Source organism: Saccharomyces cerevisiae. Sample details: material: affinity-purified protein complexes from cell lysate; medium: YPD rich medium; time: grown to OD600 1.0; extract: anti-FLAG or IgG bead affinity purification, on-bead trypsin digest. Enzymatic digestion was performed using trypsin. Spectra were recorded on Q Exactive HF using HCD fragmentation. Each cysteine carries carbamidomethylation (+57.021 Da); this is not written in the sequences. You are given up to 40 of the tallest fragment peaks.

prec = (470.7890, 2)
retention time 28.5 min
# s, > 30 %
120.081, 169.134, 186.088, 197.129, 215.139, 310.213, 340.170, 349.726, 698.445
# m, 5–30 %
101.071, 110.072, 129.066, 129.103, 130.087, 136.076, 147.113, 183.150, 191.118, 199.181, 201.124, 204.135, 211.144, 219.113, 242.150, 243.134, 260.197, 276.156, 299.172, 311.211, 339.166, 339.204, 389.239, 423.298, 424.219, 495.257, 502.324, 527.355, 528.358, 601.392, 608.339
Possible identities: {"EIPVLLEK": 0.99}
Calculated mass: 939.5641 Da; Mass error: -0.7 ppm; Share of listed intensity explained: 35%; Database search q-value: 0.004; Taxon: Saccharomyces cerevisiae
Fragment assignments:
| m/z | ion |
|---|---|
| 147.113 | y1 |
| 276.156 | y2 |
| 389.239 | y3 |
| 502.324 | y4 |
| 601.392 | y5 |
| 698.445 | y6 |
| 349.726 | y6++ |
| 243.134 | b2 |
| 129.103 | y1-H2O |
| 130.087 | y1-NH3 |
| 215.139 | a2 |
| 310.213 | IPV internal |
| 423.298 | IPVL internal |